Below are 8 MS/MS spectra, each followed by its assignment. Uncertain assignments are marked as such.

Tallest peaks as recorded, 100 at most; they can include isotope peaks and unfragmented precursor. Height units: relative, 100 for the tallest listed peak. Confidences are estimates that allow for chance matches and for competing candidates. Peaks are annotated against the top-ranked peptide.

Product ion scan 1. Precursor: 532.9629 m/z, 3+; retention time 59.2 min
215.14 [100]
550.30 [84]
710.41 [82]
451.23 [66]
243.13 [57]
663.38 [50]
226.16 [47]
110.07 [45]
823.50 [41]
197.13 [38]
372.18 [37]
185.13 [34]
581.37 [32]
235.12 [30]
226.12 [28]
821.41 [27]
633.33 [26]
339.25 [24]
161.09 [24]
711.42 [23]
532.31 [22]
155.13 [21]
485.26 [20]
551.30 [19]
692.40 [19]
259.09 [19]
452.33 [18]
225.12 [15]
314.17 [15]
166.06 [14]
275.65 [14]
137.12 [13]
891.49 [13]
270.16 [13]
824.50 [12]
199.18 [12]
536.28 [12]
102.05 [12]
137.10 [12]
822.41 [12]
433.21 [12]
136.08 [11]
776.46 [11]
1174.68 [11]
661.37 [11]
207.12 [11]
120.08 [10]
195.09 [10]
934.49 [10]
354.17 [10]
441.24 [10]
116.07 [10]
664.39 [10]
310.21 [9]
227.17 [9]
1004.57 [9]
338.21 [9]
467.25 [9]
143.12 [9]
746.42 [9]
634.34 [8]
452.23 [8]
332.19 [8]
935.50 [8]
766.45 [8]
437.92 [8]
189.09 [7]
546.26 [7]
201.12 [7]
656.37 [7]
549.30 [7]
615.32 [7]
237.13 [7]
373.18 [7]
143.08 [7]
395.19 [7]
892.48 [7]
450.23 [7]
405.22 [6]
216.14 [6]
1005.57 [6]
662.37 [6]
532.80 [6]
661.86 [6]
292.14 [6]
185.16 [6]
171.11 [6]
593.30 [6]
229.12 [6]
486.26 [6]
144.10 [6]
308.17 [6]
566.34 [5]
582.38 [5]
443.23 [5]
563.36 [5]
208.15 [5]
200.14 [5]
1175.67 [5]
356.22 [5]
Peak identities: 185.13 is y(1), 314.17 is y(2), 451.23 is y(3), 226.12 is y(3)++, 550.30 is y(4), 275.65 is y(4)++, 663.38 is y(5), 332.19 is y(5)++, 776.46 is y(6), 891.49 is y(7), 1004.57 is y(8), 1174.68 is y(10), 656.37 is y(11)++, 437.92 is y(11)+++, 189.09 is b(2), 593.30 is b(6), 821.41 is b(8), 934.49 is b(9), 161.09 is a(2), 292.14 is PHG internal, 308.17 is HGI internal, 405.22 is PHGI internal, 633.33 is PHGILD internal, 102.05 is E immonium, 110.07 is H immonium, 452.23 is y(3) 13C, 551.30 is y(4) 13C, 634.34 is PHGILD internal 13C, 664.39 is y(5) 13C, 935.50 is b(9) 13C, 1005.57 is y(8) 13C
Top candidate: TSPHGILDILVHER[Label:13C(6)15N(4)]
P(correct): 0.99
Elemental formula: C64[13C]6H115N17[15N]4O21
Mass error: +0.6 ppm
Precursor neutral mass: 1595.867 Da

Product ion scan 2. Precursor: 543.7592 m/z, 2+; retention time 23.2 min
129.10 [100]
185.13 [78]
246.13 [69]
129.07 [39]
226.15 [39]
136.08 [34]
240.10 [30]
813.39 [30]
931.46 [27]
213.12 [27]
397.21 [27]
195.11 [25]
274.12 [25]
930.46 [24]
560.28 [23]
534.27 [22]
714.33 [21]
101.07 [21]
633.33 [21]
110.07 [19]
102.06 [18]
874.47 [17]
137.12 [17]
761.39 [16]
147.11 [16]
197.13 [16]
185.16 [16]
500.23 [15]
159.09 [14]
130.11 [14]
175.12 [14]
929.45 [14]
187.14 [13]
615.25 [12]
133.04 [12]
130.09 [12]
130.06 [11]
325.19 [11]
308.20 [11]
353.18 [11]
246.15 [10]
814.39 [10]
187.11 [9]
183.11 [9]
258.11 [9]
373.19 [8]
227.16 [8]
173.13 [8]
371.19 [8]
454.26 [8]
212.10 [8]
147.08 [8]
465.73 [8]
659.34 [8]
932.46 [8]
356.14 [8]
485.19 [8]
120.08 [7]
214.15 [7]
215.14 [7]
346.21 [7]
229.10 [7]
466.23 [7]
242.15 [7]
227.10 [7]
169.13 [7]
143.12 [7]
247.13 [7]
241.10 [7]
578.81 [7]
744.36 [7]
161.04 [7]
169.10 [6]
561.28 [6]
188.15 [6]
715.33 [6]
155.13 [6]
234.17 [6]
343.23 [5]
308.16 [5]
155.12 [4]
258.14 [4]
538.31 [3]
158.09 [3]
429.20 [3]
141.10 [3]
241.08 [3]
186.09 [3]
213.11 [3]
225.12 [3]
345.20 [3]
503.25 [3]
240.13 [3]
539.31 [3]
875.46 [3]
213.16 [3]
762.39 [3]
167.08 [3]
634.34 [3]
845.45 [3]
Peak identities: 185.13 is y(1), 371.19 is y(3), 500.23 is y(4), 615.25 is y(5), 714.33 is y(6), 813.39 is y(7), 274.12 is b(2), 373.19 is b(3), 353.18 is y(3)-H2O, 133.04 is a(1), 246.13 is a(2), 345.20 is a(3), 102.06 is E immonium, 247.13 is a(2) 13C, 715.33 is y(6) 13C, 814.39 is y(7) 13C
Top candidate: C[Carbamidomethyl]LVVDEADR[Label:13C(6)15N(4)]
P(correct): 0.99
Elemental formula: C37[13C]6H73N9[15N]4O17S
Mass error: -1.1 ppm
Precursor neutral mass: 1085.504 Da

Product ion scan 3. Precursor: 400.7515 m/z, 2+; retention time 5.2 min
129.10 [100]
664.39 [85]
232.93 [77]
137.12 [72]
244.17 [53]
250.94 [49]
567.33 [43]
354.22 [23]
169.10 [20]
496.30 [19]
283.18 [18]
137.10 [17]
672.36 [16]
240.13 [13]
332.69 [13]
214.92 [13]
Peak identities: 283.18 is y(3), 354.22 is y(4), 496.30 is y(6), 567.33 is y(7), 664.39 is y(8), 332.69 is y(8)++, 137.12 is y(1)-H2O, 240.13 is PAA internal
Top candidate: K[Label:13C(6)15N(2)]PAAAAGAK[Label:13C(6)15N(2)]
P(correct): 0.99
Elemental formula: C22[13C]12H61N7[15N]4O10
Mass error: -0.3 ppm
Precursor neutral mass: 799.488 Da

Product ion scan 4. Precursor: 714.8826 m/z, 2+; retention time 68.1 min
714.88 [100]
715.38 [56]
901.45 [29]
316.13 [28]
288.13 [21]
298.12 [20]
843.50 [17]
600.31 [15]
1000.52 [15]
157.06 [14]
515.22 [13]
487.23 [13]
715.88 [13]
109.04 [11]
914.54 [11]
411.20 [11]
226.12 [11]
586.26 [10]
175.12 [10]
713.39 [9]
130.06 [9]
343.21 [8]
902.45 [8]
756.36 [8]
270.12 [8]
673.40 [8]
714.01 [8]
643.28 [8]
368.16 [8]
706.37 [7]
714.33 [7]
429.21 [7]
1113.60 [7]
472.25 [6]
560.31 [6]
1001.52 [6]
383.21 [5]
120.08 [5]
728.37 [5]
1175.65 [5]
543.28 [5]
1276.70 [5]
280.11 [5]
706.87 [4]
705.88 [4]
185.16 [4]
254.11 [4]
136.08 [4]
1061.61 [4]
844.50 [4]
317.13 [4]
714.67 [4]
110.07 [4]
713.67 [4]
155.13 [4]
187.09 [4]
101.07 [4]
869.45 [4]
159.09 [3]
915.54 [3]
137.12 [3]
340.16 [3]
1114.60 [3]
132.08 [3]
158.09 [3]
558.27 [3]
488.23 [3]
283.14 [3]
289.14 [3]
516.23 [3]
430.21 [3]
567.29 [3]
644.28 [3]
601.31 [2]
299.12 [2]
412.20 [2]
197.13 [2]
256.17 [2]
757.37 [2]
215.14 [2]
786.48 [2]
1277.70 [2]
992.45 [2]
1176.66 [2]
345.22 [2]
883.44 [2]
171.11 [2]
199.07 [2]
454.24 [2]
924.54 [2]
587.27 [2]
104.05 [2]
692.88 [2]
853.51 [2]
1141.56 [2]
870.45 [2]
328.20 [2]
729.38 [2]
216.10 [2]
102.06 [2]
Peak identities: 175.12 is y(1), 560.31 is y(4), 673.40 is y(5), 843.50 is y(7), 914.54 is y(8), 515.22 is b(5), 586.26 is b(6), 756.36 is b(8), 869.45 is b(9), 158.09 is y(1)-NH3, 543.28 is y(4)-NH3, 101.07 is a(2), 487.23 is a(5), 558.27 is a(6), 728.37 is a(8), 705.88 is precursor-H2O++, 706.37 is precursor-NH3++, 714.88 is precursor++, 102.06 is E immonium, 159.09 is W immonium, 488.23 is a(5) 13C, 516.23 is b(5) 13C, 587.27 is b(6) 13C, 706.87 is precursor-NH3++ 13C, 715.38 is precursor++ 13C, 715.88 is precursor++ 13C2, 729.38 is a(8) 13C, 757.37 is b(8) 13C, 870.45 is b(9) 13C, 915.54 is y(8) 13C
Top candidate: GAEWAAAVLKQER
P(correct): 0.98
Elemental formula: C63H101N19O19
Mass error: -1.0 ppm
Precursor neutral mass: 1427.751 Da

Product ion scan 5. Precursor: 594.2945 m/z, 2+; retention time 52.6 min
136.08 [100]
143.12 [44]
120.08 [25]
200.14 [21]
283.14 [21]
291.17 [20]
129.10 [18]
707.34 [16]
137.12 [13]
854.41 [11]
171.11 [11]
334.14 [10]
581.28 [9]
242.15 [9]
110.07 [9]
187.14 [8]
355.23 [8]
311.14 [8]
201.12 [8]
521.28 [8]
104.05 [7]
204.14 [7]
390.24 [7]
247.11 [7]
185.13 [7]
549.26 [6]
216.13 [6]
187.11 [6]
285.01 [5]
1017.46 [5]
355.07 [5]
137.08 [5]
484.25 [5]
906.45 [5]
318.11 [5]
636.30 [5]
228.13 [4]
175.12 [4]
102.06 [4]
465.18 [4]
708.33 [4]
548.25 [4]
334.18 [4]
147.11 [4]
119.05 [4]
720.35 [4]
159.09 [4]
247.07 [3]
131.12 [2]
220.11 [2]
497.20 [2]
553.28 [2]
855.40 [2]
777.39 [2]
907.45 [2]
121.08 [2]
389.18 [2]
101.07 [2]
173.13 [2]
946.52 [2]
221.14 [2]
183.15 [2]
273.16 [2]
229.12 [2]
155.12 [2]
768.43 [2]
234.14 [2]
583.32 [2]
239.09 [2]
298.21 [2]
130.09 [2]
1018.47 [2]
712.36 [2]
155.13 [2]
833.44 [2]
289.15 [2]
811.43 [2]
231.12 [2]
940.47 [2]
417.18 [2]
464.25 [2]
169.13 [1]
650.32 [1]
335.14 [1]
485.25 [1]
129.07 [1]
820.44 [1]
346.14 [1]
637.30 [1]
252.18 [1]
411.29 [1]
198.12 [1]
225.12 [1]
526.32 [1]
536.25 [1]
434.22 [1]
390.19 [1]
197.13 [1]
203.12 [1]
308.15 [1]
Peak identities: 147.11 is y(1), 234.14 is y(2), 464.25 is y(4), 636.30 is y(5), 707.34 is y(6), 854.41 is y(7), 1017.46 is y(8), 171.11 is b(2), 334.18 is b(3), 129.10 is y(1)-H2O, 130.09 is y(1)-NH3, 216.13 is y(2)-H2O, 143.12 is a(2), 187.11 is VS internal, 203.12 is MV-CO internal, 231.12 is MV internal, 283.14 is YF-CO internal, 311.14 is YF internal, 104.05 is M immonium, 120.08 is F immonium, 136.08 is Y immonium, 121.08 is F immonium 13C, 137.08 is Y immonium 13C, 637.30 is y(5) 13C, 708.33 is y(6) 13C, 1018.47 is y(8) 13C
Top candidate: GIYFAD[Carbamidomethyl]MVSK
P(correct): 0.25
Alternative assignments: GIYFADMVSK[Carbamidomethyl] 0.25; GIYFADM[Carbamidomethyl]VSK 0.10; something else 0.40
Same sequence; the site is what is uncertain.
Precursor neutral mass: 1186.574 Da

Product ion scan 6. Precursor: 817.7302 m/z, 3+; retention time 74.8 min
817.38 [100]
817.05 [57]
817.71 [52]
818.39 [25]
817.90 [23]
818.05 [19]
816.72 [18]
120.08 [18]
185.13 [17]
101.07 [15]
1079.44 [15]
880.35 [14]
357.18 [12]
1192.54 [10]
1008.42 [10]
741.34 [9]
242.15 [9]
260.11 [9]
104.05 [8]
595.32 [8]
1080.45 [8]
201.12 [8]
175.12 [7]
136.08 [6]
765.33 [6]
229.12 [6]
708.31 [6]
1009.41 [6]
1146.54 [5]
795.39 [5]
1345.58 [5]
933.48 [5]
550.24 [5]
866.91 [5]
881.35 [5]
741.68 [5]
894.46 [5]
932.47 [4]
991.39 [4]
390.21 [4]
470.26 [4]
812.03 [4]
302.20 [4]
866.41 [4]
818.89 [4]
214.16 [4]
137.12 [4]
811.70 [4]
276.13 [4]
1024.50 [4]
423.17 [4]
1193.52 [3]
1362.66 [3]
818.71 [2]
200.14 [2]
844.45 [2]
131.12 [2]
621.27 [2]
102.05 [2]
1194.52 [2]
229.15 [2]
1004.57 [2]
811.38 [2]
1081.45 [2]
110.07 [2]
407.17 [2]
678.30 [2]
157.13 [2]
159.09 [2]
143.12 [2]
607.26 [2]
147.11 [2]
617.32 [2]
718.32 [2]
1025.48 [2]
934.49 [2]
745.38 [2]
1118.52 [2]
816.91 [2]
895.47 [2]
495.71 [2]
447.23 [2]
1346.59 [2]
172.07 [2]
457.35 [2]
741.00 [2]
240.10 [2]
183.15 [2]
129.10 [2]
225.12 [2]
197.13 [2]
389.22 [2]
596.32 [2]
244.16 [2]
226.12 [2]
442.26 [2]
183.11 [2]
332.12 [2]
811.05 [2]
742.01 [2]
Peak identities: 175.12 is y(1), 390.21 is y(3), 550.24 is y(4), 621.27 is y(5), 708.31 is y(6), 880.35 is y(7), 1008.42 is y(8), 1079.44 is y(9), 1192.54 is y(10), 1362.66 is y(12), 229.12 is b(2), 357.18 is b(3), 470.26 is b(4), 617.32 is b(5), 745.38 is b(6), 844.45 is b(7), 1146.54 is b(10), 991.39 is y(8)-NH3, 495.71 is y(8)-H2O++, 201.12 is a(2), 442.26 is a(4), 157.13 is LA-CO internal, 172.07 is NG internal, 185.13 is LA internal, 214.16 is QL-CO internal, 242.15 is QL internal, 276.13 is FQ internal, 389.22 is QLF internal, 101.07 is Q immonium, 102.05 is E immonium, 104.05 is M immonium, 120.08 is F immonium, 881.35 is y(7) 13C, 1009.41 is y(8) 13C, 1080.45 is y(9) 13C, 1081.45 is y(9) 13C2
Top candidate: VEQLFQVMNGILAQD[Carbamidomethyl]SAC[Carbamidomethyl]SQR
P(correct): 0.55
Alternative assignments: something else 0.45
Precursor neutral mass: 2450.169 Da

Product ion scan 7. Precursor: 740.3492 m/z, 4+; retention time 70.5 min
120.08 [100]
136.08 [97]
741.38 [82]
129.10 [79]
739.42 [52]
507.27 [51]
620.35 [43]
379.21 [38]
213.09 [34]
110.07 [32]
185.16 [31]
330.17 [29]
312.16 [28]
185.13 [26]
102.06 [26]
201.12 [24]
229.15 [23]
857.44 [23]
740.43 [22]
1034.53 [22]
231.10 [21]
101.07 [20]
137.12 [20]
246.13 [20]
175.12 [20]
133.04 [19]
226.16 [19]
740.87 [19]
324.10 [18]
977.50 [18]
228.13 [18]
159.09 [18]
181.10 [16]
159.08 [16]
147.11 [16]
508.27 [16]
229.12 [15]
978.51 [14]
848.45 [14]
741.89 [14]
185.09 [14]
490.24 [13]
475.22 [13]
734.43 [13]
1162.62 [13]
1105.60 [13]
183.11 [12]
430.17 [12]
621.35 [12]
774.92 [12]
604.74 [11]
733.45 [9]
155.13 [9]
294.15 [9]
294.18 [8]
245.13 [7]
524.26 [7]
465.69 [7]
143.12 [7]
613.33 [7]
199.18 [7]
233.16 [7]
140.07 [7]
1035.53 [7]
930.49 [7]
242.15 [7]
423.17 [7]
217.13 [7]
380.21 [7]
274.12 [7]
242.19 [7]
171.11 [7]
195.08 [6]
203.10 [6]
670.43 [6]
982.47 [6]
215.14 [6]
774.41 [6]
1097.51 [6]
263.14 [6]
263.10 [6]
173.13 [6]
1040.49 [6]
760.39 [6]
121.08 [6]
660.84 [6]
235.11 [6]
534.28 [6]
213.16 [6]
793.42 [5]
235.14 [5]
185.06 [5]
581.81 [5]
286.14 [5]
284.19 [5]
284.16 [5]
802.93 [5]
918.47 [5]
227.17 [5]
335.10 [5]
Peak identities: 175.12 is y(1), 379.21 is y(3), 507.27 is y(4), 620.35 is y(5), 1034.53 is y(8), 1162.62 is y(9), 581.81 is y(9)++, 802.93 is y(13)++, 982.47 is y(16)++, 231.10 is b(2), 330.17 is b(3), 490.24 is y(4)-NH3, 213.09 is b(2)-H2O, 312.16 is b(3)-H2O, 475.22 is b(4)-H2O, 102.06 is a(1), 203.10 is a(2), 173.13 is TV-CO internal, 183.11 is TV-H2O internal, 185.16 is VL-CO internal, 199.18 is II-CO internal, 201.12 is TV internal, 213.16 is VL internal, 227.17 is II internal, 228.13 is LN internal, 229.12 is EV internal, 235.14 is VY-CO internal, 242.15 is IQ internal, 242.19 is LK internal, 246.13 is C[Carbamidomethyl]L-CO internal, 263.14 is VY internal, 274.12 is C[Carbamidomethyl]L internal, 324.10 is YC[Carbamidomethyl] internal, 423.17 is VYC[Carbamidomethyl] internal, 101.07 is Q immonium, 120.08 is F immonium, 133.04 is C(cam) immonium, 136.08 is Y immonium, 121.08 is F immonium 13C, 380.21 is y(3) 13C, 508.27 is y(4) 13C, 621.35 is y(5) 13C, 1035.53 is y(8) 13C
Top candidate: ETVYC[Carbamidomethyl]LNDDDETEVLKE[Carbamidomethyl]DIIQGFR
P(correct): 0.45
Alternative assignments: ETVYC[Carbamidomethyl]LNDDDETEVLK[Carbamidomethyl]EDIIQGFR 0.20; something else 0.35
Same sequence; the site is what is uncertain.
Precursor neutral mass: 2957.368 Da

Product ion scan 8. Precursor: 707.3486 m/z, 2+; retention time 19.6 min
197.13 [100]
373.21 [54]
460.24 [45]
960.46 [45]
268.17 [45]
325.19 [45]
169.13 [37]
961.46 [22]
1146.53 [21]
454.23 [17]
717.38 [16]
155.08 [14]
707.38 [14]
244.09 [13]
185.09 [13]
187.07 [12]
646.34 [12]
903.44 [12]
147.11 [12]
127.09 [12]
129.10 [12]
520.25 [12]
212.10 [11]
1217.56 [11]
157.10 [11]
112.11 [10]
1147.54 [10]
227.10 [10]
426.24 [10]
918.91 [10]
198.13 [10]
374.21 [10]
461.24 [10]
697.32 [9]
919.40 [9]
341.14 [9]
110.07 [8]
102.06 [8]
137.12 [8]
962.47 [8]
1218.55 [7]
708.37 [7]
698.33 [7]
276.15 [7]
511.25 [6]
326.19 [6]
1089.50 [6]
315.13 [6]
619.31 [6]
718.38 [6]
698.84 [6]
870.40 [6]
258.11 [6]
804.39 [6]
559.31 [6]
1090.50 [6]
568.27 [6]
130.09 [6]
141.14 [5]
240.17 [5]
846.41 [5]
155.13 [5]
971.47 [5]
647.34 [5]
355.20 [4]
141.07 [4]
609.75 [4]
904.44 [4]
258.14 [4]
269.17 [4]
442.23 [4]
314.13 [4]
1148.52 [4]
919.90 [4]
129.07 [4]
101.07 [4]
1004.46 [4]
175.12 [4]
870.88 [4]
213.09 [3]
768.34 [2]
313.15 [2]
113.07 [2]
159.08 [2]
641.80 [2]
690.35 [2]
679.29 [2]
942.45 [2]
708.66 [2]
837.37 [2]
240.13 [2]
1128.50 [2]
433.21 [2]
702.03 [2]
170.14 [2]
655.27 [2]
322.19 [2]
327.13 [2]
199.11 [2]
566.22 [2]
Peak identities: 147.11 is y(1), 276.15 is y(2), 373.21 is y(3), 460.24 is y(4), 559.31 is y(5), 646.34 is y(6), 717.38 is y(7), 903.44 is y(9), 960.46 is y(10), 1089.50 is y(11), 1146.53 is y(12), 1217.56 is y(13), 197.13 is b(2), 268.17 is b(3), 325.19 is b(4), 454.23 is b(5), 511.25 is b(6), 568.27 is b(7), 697.32 is b(8), 768.34 is b(9), 129.10 is y(1)-H2O, 130.09 is y(1)-NH3, 258.14 is y(2)-H2O, 355.20 is y(3)-H2O, 442.23 is y(4)-H2O, 942.45 is y(10)-H2O, 837.37 is b(10)-H2O, 112.11 is a(1), 169.13 is a(2), 240.17 is a(3), 426.24 is a(5), 101.07 is GA-CO internal, 129.07 is GA internal, 141.07 is AS-H2O internal, 157.10 is SP-CO internal, 159.08 is AS internal, 185.09 is SP internal, 187.07 is GE internal, 199.11 is PE-CO internal, 227.10 is PE internal, 244.09 is GEG internal, 258.11 is AGE internal, 314.13 is SPE internal, 315.13 is GAGE internal, 102.06 is E immonium, 170.14 is a(2) 13C, 198.13 is b(2) 13C, 269.17 is b(3) 13C, 326.19 is b(4) 13C, 374.21 is y(3) 13C, 461.24 is y(4) 13C, 718.38 is y(7) 13C, 904.44 is y(9) 13C, 961.46 is y(10) 13C, 962.47 is y(10) 13C2, 1090.50 is y(11) 13C, 1147.54 is y(12) 13C
Top candidate: [Delta:H(2)C(2)]-LGAGEGGEASVSPEK
P(correct): 0.90
Mass error: +3.0 ppm
Precursor neutral mass: 1412.683 Da

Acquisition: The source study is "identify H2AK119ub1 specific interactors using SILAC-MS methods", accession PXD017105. Sample origin: Homo sapiens. Sample conditions: strain: HEK293T; material: nuclear extract pull-down; extract: mononucleosome pull-down, in-gel digest; bait: H2AK119ub1 mononucleosome and unmodified H2A mononucleosome mixed. The proteins underwent trypsin digestion. Setup: Q Exactive, HCD.